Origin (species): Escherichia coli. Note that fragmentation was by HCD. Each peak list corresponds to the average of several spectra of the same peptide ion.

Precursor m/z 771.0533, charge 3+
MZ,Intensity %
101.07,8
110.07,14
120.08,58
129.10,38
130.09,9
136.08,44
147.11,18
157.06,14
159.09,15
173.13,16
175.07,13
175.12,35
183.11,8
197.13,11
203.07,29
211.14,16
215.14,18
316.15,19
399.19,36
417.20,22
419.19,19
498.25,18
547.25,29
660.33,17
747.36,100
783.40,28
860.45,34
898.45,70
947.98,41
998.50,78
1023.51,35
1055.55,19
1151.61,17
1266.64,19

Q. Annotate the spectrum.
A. 175.12 [y1 +R], 419.19 [y3 +ED], 547.25 [y4 +Q], 660.33 [y5 +I], 747.36 [y6 +S], 860.45 [y7 +I], 1023.51 [y8 +Y], 1151.61 [y9 +K], 1266.64 [y10 +D], 783.40 [y12^2 +WL], 898.45 [y14^2 +TE], 947.98 [y15^2 +V], 998.50 [y16^2 +T], 203.07 [b2 +SD], 316.15 [b3 +I], 417.20 [b4 +T], 399.19 [b4-H2O], 498.25 [b5-H2O], 175.07 [a2], 197.13 [int IT-H2O], 215.14 [int IT], 101.07 [imm(Q)], 136.08 [imm(Y)], 159.09 [imm(W)]

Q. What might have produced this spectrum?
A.
* SDITVTEWLDKYISIQEDR - very strong, 99%

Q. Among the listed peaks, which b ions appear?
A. b2, b3 and b4.